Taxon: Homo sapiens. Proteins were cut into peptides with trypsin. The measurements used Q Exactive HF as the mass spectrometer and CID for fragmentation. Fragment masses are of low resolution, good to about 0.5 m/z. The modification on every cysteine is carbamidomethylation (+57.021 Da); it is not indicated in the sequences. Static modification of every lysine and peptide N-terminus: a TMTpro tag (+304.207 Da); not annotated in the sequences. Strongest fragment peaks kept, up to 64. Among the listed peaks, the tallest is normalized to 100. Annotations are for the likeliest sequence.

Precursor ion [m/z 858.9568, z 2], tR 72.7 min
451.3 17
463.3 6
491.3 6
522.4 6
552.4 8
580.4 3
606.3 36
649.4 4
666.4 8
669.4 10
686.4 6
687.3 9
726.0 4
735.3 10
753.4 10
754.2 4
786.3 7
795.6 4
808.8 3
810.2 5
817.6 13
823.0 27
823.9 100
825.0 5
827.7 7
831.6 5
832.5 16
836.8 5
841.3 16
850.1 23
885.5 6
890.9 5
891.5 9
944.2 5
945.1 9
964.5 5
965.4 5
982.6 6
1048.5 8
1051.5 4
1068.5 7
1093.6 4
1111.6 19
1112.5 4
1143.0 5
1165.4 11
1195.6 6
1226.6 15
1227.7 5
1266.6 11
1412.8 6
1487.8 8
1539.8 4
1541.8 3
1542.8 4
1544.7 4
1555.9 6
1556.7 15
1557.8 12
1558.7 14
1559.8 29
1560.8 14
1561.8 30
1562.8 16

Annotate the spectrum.
451.3 y1 | 552.4 y2 | 666.4 y3 | 753.4 y4 | 982.6 y6 | 1111.6 y7 | 1226.6 y8 | 491.3 b1 | 606.3 b2 | 735.3 b3 | 964.5 b5 | 1051.5 b6 | 1165.4 b7 | 1266.6 b8 | 649.4 y3-NH3 | 1093.6 y7-H2O | 463.3 a1 | 850.1 prec-H2O++ | 754.2 y4 13C | 1112.5 y7 13C | 1227.7 y8 13C

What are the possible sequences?
WDEQTSNTK (99%)

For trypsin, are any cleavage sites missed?
It has none.